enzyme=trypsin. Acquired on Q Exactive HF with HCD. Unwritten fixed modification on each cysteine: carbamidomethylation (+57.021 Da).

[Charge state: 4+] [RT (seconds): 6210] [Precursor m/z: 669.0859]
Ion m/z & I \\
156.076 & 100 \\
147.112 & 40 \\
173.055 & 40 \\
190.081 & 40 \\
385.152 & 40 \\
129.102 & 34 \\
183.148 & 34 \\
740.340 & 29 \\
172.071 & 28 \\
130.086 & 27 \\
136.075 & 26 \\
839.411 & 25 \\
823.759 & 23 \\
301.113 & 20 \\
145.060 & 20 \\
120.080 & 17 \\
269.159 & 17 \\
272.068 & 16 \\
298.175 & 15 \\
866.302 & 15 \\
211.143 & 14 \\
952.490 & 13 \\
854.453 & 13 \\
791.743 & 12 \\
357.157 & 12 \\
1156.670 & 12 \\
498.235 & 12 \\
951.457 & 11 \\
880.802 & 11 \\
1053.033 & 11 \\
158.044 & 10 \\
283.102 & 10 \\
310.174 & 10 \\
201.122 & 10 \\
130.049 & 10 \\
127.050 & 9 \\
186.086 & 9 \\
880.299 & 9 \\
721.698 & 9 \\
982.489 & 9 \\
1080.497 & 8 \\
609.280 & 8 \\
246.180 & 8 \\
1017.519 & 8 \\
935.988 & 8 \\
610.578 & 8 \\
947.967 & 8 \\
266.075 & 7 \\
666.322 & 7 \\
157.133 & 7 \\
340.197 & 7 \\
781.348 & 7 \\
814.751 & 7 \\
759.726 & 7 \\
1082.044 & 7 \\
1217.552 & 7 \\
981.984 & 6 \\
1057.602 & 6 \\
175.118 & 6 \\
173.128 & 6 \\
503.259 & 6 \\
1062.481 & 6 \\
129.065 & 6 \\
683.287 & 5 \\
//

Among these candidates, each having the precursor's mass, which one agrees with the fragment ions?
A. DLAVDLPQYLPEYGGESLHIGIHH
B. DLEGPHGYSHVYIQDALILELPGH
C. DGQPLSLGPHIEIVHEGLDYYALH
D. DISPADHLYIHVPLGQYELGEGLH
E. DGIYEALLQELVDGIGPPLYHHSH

The answer is C. The number of matched b and y ions is 1 for A, 1 for B, 16 for C, 2 for D and 2 for E.

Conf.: secure
Fragment ions: imm. Y (136.075); a2 (145.060); y1 (156.076); b2 (173.055); y2 (269.159); b3-18 (283.102); int(PLS) (298.175); b3 (301.113); y3 (340.197); y4 (503.259); y10^2+ (609.280); y5 (666.322); y19^3+ (721.698); y6 (781.348); y21^3+ (791.743); y8 (951.457); y17^2+ (981.984); y17^2+ iso1 (982.489); y9-18 (1062.481); y9 (1080.497); y19^2+ (1082.044); y10 (1217.552)